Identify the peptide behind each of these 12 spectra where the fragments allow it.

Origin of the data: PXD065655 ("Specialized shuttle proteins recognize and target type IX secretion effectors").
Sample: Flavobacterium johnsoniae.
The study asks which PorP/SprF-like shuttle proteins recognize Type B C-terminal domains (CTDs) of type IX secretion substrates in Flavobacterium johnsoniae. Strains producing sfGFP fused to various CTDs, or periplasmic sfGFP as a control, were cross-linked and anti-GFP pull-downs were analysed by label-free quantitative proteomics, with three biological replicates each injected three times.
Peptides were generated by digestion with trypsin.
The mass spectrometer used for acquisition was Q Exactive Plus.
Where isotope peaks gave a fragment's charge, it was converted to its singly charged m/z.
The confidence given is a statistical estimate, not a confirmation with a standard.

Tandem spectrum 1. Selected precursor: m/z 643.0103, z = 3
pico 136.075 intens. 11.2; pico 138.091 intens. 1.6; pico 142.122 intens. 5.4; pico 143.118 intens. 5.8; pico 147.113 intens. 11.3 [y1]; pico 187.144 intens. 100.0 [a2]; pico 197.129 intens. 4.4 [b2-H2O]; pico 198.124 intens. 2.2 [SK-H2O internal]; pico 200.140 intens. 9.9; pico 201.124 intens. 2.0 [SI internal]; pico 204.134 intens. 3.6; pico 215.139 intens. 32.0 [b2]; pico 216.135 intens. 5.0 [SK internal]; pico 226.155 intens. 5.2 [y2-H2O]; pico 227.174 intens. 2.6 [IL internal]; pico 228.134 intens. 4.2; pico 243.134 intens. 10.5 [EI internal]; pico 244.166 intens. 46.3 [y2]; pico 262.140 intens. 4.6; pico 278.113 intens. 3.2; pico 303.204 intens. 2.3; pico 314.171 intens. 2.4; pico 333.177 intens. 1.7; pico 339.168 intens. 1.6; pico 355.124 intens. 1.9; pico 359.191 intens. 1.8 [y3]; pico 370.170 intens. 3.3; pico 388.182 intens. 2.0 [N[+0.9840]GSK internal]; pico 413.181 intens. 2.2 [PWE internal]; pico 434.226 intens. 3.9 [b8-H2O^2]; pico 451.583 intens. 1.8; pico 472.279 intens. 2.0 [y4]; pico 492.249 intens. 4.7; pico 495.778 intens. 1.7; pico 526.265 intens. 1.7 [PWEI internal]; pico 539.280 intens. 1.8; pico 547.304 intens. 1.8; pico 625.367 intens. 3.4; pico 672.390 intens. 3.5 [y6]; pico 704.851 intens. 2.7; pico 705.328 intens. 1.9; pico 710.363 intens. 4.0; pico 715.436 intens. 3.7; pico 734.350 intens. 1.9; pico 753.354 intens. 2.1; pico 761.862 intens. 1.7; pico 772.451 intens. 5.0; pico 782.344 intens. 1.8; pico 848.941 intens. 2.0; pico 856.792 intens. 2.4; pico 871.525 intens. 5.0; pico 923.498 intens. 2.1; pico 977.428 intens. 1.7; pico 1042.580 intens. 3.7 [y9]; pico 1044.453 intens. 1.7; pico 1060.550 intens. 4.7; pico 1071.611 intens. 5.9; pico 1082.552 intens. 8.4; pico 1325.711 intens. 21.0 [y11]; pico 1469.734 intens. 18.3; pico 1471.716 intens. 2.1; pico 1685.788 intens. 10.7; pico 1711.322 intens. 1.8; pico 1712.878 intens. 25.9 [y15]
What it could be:
1) TIN[+0.9840]GSKPWEIQSILDPK [0.90]
PTMs: deamidation on N3
Calculated mass: 1926.0098 Da
Error: -0.4 ppm
Protein match: Amidohydrolase peptidase family M20D (Fjoh_4603, A5FB23)

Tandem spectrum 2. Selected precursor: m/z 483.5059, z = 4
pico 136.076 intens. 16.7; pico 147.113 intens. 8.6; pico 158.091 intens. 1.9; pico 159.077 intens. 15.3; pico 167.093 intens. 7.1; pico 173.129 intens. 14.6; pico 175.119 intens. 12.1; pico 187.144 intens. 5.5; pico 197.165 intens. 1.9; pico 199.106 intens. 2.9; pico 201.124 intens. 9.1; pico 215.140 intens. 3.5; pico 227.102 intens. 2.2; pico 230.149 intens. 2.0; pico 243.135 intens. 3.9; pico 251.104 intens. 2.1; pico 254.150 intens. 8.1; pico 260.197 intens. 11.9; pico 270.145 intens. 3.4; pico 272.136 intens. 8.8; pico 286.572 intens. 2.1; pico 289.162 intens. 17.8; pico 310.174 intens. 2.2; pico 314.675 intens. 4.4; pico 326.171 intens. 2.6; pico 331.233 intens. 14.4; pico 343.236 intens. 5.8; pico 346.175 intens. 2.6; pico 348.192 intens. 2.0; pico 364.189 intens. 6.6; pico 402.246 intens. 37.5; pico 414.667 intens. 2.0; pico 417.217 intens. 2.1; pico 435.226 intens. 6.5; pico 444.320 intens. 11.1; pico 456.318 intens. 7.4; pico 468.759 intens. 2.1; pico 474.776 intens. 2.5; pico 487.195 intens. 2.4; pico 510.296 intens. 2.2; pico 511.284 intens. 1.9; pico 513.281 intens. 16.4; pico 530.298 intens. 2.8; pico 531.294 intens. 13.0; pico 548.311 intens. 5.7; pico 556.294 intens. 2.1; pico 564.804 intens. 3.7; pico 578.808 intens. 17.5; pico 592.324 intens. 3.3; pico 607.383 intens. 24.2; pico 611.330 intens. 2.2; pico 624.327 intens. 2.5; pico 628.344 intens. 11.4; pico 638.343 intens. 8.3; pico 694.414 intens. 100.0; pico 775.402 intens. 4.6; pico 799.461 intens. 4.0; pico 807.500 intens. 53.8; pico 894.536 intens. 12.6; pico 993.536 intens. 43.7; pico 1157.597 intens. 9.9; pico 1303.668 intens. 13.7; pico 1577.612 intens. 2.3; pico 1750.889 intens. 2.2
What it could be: no reliable match

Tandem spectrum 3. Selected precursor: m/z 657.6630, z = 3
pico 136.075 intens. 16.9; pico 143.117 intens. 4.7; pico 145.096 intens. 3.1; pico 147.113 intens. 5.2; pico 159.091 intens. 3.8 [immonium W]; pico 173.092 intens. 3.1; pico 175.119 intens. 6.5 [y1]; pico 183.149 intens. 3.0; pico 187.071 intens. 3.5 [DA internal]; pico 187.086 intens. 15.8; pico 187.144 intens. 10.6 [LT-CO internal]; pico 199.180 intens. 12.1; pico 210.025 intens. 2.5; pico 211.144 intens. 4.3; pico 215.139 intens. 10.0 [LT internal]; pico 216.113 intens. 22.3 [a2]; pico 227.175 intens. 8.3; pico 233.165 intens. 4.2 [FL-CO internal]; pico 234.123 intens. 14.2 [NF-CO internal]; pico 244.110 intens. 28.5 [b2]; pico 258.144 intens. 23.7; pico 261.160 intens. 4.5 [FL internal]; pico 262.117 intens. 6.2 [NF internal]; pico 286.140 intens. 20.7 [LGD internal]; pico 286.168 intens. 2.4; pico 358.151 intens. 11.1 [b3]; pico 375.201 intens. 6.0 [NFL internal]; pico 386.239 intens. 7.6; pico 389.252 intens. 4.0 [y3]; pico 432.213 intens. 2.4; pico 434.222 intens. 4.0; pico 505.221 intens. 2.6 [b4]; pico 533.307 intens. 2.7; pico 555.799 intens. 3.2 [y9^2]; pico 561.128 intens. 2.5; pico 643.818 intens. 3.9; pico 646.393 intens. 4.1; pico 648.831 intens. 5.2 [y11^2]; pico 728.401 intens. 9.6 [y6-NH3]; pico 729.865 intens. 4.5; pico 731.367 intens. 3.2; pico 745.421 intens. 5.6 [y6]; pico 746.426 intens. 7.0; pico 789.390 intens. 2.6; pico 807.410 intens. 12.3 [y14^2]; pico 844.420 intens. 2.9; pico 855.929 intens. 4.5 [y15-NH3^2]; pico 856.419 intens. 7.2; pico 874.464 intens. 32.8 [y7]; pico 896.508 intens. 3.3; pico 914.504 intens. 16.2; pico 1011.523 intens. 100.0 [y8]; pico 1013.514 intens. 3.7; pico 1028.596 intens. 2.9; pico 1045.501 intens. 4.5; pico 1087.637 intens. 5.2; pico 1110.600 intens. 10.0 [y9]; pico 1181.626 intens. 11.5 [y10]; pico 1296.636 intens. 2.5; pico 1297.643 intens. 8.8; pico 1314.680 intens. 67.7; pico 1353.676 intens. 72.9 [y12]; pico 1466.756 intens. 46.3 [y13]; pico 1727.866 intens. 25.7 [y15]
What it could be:
1) GWNFLGDAVHENLELTR [0.99]
PTMs: none
Calculated mass: 1969.9646 Da
Error: +1.3 ppm
Protein match: Subtilase family protein (SAMN05444388_101751, A0A1M5H8U8)
Peptide ends: one end was not made by the enzyme

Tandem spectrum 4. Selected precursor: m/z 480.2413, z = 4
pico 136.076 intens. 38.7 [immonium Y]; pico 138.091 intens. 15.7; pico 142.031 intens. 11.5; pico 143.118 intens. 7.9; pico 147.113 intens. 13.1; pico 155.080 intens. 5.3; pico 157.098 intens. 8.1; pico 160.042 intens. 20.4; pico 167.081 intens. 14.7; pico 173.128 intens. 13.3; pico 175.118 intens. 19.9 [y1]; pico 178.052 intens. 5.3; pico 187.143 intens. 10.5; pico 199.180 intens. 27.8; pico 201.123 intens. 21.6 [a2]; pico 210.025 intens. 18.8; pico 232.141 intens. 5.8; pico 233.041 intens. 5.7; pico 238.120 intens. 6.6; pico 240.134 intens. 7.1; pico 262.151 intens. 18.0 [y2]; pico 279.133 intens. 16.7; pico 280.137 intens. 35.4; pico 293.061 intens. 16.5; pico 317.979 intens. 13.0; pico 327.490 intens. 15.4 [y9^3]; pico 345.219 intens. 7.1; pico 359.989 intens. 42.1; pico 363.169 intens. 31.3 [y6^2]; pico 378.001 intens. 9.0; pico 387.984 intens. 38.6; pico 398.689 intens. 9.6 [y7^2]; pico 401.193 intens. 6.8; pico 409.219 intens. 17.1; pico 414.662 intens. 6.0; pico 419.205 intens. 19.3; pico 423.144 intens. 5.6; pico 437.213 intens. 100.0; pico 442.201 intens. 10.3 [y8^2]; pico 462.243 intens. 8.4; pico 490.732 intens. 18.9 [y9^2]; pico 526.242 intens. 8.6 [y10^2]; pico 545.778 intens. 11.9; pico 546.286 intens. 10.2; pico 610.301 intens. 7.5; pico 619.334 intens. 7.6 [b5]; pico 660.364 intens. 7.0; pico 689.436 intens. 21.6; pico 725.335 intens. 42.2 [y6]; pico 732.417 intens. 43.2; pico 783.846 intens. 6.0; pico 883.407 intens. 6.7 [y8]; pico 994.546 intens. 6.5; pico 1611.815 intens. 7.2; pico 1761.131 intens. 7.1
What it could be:
1) IDKYVTFAPSAPGHD[+57.0215]SR [0.50]
2) IDKYVTFAPSAPGH[+57.0215]DSR [0.25]

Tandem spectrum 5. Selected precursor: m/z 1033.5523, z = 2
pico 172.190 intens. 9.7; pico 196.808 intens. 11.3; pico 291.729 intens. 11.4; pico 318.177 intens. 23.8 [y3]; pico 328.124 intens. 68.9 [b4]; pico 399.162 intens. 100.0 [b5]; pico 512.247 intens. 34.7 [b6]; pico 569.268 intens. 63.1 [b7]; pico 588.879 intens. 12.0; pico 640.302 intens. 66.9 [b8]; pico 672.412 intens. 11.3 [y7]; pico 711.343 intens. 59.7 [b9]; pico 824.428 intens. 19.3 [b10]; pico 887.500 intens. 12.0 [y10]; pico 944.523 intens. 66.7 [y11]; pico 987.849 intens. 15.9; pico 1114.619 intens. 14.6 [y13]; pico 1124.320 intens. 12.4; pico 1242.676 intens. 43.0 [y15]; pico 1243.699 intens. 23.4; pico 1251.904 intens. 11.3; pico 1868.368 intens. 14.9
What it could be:
1) [+27.9949]-GGNAALGAAIGAAVGGGTGALIGNK [0.90]
PTMs: formylation on the N-terminus
Calculated mass: 2065.0916 Da
Error: -0.8 ppm

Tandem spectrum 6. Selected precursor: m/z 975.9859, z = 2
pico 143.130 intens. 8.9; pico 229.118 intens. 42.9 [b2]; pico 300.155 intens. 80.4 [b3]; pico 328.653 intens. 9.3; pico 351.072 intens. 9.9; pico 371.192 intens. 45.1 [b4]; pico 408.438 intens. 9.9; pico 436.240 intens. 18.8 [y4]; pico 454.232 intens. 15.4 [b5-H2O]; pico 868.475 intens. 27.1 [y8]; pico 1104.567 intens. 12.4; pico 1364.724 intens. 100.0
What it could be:
1) [+27.9949]-TVAATDPNDGIFATISTTK [0.40]

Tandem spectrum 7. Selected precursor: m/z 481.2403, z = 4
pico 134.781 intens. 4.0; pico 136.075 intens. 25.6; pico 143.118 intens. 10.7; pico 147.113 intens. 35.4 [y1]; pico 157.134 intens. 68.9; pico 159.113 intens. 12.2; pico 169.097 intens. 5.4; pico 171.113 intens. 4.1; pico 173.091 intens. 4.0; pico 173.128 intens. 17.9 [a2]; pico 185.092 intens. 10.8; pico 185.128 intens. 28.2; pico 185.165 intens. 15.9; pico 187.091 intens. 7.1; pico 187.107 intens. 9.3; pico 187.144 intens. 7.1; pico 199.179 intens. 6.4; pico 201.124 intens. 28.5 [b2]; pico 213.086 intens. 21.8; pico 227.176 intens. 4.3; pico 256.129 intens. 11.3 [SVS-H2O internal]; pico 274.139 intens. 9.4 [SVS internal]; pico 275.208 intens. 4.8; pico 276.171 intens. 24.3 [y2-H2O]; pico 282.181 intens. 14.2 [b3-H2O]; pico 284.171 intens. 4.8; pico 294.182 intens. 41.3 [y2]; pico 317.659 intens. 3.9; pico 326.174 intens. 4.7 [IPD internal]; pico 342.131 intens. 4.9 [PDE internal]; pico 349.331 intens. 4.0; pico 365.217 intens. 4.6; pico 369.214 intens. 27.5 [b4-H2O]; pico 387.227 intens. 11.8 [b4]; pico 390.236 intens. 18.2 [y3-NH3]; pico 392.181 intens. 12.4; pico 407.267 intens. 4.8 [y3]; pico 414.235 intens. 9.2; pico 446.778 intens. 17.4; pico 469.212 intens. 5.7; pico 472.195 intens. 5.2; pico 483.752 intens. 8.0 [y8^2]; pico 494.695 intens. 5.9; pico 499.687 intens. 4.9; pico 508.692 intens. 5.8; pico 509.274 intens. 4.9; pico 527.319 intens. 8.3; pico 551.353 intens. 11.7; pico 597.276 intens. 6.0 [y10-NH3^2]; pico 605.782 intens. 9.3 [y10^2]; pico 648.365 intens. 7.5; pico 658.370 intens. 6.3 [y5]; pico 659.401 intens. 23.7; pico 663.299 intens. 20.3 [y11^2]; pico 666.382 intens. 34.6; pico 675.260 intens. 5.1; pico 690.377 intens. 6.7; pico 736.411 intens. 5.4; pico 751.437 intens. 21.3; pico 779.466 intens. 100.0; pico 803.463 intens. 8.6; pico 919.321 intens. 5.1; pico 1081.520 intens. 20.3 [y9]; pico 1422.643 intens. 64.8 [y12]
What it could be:
1) ISVSIPDEN[+0.9840]GNHNHIFK [0.98]
PTMs: deamidation on N9
Calculated mass: 1920.9330 Da
Error: -0.5 ppm

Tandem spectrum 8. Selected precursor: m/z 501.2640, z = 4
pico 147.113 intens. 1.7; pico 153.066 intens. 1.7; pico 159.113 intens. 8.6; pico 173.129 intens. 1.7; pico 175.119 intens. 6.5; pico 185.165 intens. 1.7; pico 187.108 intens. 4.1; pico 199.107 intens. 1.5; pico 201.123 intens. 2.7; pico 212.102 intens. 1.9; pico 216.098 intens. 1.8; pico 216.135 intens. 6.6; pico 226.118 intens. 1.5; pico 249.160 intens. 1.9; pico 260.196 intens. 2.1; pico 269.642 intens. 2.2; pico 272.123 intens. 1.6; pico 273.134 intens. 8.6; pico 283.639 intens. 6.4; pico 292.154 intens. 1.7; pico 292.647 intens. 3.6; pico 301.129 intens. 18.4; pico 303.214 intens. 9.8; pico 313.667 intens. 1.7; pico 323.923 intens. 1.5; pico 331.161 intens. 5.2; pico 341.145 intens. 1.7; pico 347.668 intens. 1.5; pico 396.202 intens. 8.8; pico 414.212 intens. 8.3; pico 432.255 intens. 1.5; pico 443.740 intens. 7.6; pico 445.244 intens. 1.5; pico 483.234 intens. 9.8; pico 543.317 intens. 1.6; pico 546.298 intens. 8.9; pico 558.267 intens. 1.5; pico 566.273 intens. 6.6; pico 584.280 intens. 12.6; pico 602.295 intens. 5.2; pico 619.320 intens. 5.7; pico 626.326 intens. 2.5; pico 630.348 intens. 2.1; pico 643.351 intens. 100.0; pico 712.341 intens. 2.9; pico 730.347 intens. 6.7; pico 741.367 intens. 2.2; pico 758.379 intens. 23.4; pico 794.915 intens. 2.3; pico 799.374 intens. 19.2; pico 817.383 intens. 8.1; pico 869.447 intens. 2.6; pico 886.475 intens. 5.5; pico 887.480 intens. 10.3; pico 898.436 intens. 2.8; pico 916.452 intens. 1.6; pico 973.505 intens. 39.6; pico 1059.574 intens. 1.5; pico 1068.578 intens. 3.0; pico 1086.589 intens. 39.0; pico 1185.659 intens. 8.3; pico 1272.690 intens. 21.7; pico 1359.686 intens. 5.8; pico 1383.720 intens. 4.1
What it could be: unknown

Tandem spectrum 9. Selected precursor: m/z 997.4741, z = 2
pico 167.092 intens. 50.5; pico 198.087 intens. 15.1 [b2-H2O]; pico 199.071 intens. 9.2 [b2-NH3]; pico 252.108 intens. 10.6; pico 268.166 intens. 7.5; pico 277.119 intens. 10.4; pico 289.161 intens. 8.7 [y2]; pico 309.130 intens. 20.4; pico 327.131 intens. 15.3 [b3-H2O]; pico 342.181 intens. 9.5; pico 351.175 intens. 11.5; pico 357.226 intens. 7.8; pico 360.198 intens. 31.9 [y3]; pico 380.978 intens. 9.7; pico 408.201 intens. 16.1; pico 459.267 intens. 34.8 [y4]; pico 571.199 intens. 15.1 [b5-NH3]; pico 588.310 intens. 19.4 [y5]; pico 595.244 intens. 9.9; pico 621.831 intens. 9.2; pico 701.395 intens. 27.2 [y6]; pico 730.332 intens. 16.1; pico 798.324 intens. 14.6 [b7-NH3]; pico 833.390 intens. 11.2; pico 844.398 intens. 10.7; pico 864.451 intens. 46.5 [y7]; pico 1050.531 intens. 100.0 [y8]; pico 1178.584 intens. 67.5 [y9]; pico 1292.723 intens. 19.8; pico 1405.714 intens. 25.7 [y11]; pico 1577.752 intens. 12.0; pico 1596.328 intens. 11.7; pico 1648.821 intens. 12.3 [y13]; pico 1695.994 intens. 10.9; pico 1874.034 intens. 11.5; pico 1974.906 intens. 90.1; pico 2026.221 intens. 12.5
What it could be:
1) QSENENIQWYLEVANR picked at isotope +1 [0.99]
PTMs: none
Calculated mass: 1991.9337 Da
Protein match: TraB/GumN family protein (SAMN05444388_10698, A0A1M5PXR3)

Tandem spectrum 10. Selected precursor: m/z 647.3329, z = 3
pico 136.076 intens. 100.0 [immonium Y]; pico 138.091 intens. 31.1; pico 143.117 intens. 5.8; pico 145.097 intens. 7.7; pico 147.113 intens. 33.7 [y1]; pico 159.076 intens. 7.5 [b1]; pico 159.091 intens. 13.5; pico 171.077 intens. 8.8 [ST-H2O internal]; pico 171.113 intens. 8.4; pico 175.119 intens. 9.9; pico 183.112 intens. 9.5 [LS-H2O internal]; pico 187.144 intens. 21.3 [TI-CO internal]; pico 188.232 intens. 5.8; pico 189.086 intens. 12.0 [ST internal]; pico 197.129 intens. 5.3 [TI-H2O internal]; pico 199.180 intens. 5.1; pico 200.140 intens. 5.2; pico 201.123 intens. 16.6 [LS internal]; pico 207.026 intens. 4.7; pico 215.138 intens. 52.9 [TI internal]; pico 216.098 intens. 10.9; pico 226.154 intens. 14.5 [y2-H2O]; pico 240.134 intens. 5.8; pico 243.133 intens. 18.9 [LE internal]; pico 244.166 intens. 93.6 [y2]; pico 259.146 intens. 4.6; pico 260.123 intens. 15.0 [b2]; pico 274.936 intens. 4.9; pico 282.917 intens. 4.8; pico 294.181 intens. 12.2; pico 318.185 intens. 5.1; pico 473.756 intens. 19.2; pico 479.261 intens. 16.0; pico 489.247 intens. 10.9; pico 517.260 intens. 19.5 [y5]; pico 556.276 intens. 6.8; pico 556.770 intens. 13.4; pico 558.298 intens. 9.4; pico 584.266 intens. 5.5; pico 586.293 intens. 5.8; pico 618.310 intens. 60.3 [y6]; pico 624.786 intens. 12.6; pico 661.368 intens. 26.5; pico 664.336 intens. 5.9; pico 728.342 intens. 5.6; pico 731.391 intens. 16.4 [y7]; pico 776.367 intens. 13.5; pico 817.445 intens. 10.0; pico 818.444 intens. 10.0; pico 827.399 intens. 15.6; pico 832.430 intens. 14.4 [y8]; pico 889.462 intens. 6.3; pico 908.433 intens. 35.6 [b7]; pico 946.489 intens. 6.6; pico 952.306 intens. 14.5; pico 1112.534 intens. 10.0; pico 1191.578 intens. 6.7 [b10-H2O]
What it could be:
1) [+57.0215]-TTYKLEDLSTITSADPK [0.85]
PTMs: carbamidomethylation on the N-terminus
Calculated mass: 1938.9786 Da
Error: -0.9 ppm
Protein match: Subtilase family protein (SAMN05444388_101751, A0A1M5H8U8)

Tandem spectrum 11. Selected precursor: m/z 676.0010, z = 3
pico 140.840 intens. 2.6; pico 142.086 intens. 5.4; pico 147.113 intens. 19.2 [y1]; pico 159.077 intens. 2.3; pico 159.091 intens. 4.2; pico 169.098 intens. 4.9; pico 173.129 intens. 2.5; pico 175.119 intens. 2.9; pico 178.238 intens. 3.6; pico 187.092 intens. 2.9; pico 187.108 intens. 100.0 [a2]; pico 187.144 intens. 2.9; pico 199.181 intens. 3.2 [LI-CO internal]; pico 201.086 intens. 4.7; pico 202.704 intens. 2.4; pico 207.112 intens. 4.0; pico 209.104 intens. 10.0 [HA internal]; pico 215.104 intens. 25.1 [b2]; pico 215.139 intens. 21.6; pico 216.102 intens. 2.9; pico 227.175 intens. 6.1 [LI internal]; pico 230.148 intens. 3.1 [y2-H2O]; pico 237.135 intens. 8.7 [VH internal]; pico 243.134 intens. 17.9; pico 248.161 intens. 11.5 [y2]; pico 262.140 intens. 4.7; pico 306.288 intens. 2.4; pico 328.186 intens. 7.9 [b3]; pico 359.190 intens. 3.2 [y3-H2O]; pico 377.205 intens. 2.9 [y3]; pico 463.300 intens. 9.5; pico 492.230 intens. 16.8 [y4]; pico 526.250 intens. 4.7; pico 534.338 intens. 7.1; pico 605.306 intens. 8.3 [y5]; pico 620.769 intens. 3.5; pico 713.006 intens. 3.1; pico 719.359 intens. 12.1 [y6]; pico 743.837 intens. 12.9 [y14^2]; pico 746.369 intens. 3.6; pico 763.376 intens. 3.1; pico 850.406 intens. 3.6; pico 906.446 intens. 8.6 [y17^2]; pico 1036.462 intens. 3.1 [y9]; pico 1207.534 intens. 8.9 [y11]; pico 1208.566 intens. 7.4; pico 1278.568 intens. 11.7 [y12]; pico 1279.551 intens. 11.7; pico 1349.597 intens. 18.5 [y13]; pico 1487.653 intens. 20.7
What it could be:
1) DVLIVHAAGND[-18.0106]GYNIDETK [0.85]
PTMs: dehydration on D11
Calculated mass: 2024.9803 Da
Error: +0.4 ppm

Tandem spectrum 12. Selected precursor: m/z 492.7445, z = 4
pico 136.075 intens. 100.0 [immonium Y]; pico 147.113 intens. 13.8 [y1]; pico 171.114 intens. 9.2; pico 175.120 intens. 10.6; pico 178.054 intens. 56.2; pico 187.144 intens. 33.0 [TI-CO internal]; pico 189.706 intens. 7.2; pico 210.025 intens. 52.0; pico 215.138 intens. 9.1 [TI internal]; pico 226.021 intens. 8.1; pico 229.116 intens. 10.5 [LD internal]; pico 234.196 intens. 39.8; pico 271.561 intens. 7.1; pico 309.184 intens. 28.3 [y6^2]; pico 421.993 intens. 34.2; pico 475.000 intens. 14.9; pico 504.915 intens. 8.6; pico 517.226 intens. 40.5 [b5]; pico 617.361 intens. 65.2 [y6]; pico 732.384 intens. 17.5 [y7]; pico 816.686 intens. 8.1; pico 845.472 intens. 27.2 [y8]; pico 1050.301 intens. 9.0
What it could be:
1) KDGSEYN[+0.9840]GGTILDPTSGKK [0.90]
PTMs: deamidation on N7
Calculated mass: 1966.9484 Da
Error: +0.3 ppm